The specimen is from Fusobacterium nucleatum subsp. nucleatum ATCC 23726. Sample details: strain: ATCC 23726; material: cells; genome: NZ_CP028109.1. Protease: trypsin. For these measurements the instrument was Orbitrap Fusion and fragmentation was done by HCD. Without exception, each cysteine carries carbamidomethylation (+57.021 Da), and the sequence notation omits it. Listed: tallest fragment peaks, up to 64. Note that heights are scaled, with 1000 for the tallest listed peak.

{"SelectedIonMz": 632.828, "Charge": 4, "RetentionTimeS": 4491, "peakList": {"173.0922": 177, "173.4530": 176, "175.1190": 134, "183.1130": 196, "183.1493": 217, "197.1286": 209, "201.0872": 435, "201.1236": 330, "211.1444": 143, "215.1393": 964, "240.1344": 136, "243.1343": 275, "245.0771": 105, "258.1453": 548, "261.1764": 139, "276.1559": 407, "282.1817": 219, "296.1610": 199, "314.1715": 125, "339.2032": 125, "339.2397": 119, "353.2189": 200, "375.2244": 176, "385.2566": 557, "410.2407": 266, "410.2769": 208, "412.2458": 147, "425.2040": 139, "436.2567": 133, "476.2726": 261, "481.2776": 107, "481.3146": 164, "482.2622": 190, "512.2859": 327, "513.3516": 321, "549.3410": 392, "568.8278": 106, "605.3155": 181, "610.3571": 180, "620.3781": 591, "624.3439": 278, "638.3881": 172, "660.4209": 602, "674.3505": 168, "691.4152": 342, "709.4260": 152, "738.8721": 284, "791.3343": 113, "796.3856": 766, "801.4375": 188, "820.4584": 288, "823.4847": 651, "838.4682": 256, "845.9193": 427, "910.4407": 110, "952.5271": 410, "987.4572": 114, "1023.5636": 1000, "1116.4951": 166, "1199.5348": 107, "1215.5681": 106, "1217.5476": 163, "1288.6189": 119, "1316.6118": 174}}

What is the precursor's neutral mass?
Taking the proton mass 1.00728 off the m/z and then multiplying by 4 gives 2527.283 Da.

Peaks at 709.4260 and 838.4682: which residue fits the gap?
The separation is 129.0422, consistent with glutamate (E) at residue mass 129.0426.

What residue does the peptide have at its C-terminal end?
Lysine (K).

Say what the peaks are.
276.1559 [y2 +EK], 375.2244 [y3 +V], 476.2726 [y4 +T], 605.3155 [y5 +E], 801.4375 [y7 +PV], 674.3505 [y11²⁺], 738.8721 [y12²⁺ +E], 796.3856 [y13²⁺ +D], 845.9193 [y14²⁺ +V], 910.4407 [y15²⁺ +E], 638.3881 [b6], 709.4260 [b7 +A], 838.4682 [b8 +E], 258.1453 [y2-H2O], 339.2032 [b3-H2O], 436.2567 [b4-H2O], 549.3410 [b5-H2O], 620.3781 [b6-H2O], 691.4152 [b7-H2O], 820.4584 [b8-H2O], 201.1236 [a2], 282.1817 [internal PIA], 339.2397 [internal KPI], 353.2189 [internal PIAA], 410.2769 [internal KPIA], 482.2622 [internal PIAAE]

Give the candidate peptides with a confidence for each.
1. EVKPIAAEVDENERFPVETVEK [99%]

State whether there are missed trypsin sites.
1 altogether: after R14.

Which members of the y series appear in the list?
y2, y3, y4, y5, y7, y11, y12, y13, y14 and y15.

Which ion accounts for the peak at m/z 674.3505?
The ion y11²⁺ accounts for m/z 674.3505: the last 11 residues (NERFPVETVEK), charge 2+.